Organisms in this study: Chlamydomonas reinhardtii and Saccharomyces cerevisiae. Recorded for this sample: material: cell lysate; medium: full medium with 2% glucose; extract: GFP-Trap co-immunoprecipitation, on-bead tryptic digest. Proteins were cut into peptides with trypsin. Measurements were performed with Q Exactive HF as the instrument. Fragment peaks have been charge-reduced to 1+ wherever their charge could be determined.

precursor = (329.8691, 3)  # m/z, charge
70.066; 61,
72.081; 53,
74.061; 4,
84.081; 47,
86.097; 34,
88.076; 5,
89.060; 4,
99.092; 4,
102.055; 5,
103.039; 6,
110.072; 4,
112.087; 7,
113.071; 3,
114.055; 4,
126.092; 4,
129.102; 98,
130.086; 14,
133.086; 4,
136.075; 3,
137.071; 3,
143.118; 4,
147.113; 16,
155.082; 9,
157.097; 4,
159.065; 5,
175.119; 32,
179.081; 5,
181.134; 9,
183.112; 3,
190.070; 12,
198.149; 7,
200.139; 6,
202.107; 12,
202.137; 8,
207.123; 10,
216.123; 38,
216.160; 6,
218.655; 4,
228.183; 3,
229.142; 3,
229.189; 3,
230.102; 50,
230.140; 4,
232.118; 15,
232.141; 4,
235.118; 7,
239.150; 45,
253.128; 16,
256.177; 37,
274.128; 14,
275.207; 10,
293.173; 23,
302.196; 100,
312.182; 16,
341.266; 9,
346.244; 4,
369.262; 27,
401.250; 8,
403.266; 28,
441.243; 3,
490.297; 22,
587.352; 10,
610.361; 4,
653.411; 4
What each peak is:
  147.113 y1 +K
  74.061 y1 2+
  275.207 y2 +K
  346.244 y3 +A
  403.266 y4 +G
  202.137 y4 2+
  490.297 y5 +S
  293.173 b5 2+
  129.102 y1-H2O
  130.086 y1-NH3
  239.150 b2-H2O
  84.081 Imm-K-NH3
  86.097 Imm-L/I
Top candidate: KQIQSGAKK (95%)
Molecular formula: C42H78N14O13 | Monoisotopic mass: 986.5873 Da | Explained intensity: 34% | Backbone bonds with an ion: 5 of 8 | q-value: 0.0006 | Neutral mass: 986.585 Da